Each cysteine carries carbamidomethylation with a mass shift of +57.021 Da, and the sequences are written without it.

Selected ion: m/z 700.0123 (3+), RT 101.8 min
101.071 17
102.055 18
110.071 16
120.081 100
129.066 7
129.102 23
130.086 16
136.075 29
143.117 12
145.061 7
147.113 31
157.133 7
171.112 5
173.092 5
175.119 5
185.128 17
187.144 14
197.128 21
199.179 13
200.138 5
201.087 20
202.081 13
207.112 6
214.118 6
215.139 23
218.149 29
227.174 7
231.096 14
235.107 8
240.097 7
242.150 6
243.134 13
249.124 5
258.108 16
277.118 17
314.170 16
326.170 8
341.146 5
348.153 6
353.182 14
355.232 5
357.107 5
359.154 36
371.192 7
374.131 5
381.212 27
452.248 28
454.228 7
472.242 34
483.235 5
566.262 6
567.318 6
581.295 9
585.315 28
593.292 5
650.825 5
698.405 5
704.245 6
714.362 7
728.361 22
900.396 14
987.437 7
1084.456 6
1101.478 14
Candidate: ITEQLIEAVNSGDFEAYAK (confidence 0.99)
Molecular formula: C93H144N22O33; Theoretical neutral mass: 2097.0266 Da; Bonds covered: 13 of 18; Source protein: calcium/calmodulin-dependent protein kinase (CAMK2B, A0ABI7XGT9); Residues: 556-574; Species: Felis catus
Fragment annotation:
120.08 → imm F
359.15 → int TEQ
472.24 → b4
147.11 → y1
218.15 → y2
136.08 → imm Y
452.25 → y4
585.32 → b5
381.21 → y3
215.14 → b2
129.10 → y1-H2O
728.36 → y6
197.13 → b2-H2O
201.09 → int EA
102.06 → imm E
277.12 → int FE
101.07 → imm Q
314.17 → int IEA
258.11 → int EQ
130.09 → y1-NH3
353.18 → int EQL-H2O
187.14 → a2
1101.48 → y10
900.40 → y8
231.10 → int TE
199.18 → int LI-CO
243.13 → int IE
202.08 → int NS
143.12 → int AV-CO
581.30 → y5
235.11 → int AY
326.17 → b3-H2O
454.23 → b4-H2O
371.19 → int EQL
240.10 → int EQ-H2O
987.44 → y9
227.17 → int LI
145.06 → int SG
214.12 → int VN
1084.46 → y10-NH3
348.15 → int FEA
242.15 → int QL
207.11 → int AY-CO
567.32 → b5-H2O
374.13 → int NSGD
171.11 → int AV
341.15 → int TEQ-H2O
249.12 → int FE-CO
200.14 → y2-H2O
698.41 → b6
173.09 → int EA-CO
355.23 → int QLI

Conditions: The sample is from Felis catus. The proteins had been digested by trypsin. Acquisition: HCD on Q Exactive HF.